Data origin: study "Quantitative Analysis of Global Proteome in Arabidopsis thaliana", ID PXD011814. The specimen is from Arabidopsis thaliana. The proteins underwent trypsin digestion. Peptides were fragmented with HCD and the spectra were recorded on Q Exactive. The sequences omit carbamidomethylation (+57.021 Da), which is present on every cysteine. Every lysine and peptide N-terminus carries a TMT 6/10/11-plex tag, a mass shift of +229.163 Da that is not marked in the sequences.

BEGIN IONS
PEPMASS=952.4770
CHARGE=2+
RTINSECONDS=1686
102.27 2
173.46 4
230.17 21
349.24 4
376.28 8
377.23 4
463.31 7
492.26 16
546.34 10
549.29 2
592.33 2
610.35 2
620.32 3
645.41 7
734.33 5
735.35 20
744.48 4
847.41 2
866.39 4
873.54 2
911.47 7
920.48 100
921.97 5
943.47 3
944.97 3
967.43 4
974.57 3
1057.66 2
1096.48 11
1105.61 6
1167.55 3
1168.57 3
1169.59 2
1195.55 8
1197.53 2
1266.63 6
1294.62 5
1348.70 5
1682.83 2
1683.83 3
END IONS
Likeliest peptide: FDGADMTEVVM[Oxidation]SK
Confidence: 99%
Formula: C76[13C]8H136N16[15N]2O27S2; Precursor mass error: -4.1 ppm; Matched intensity: 86%; Bond coverage: 12 of 12; Neutral mass: 1902.939 Da
Peak identities: 376.28 [y1], 463.31 [y2], 610.35 [y3], 377.23 [b1], 492.26 [b2], 549.29 [b3], 620.32 [b4], 735.35 [b5], 866.39 [b6], 967.43 [b7], 1096.48 [b8], 1195.55 [b9], 1294.62 [b10], 546.34 [y3-CH4SO], 592.33 [y3-H2O], 645.41 [y4-CH4SO], 744.48 [y5-CH4SO], 974.57 [y7-CH4SO], 1105.61 [y8-CH4SO], 1266.63 [y9-H2O], 1348.70 [y11-CH4SO], 349.24 [a1], 1167.55 [a9], 920.48 [p-CH4SO^2], 943.47 [p-H2O^2], 230.17 [cleaved tag]